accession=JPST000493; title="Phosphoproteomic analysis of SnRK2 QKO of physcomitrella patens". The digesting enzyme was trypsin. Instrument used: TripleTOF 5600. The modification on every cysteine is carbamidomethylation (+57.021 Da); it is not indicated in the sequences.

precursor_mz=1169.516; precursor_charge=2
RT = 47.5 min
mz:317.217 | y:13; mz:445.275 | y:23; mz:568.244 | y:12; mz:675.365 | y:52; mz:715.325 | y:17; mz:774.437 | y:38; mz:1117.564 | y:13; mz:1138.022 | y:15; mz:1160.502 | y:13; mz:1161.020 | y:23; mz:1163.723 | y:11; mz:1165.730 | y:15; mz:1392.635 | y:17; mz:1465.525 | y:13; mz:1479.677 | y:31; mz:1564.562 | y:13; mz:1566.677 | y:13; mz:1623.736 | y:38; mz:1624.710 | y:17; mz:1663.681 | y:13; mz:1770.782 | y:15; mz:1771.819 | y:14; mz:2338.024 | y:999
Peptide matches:
1. VFSSM(ox)FGSSCN(deam)EDVVTEQVAK (0.98)
Molecular formula: C98H152N24O38S2; Theoretical neutral mass: 2337.0141 Da; Matched intensity: 94%; Bond coverage: 11 of 20; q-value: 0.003
Labelled peaks: 317.217 y3 | 445.275 y4 | 568.244 b5 | 675.365 y6 | 715.325 b6 | 774.437 y7 | 1117.564 y10 | 1160.502 p-H2O^2 | 1161.020 p-NH3^2 | 1392.635 y12 | 1465.525 b13 | 1479.677 y13 | 1566.677 y14 | 1623.736 y15 | 1663.681 b15 | 1770.782 y16 | 2338.024 p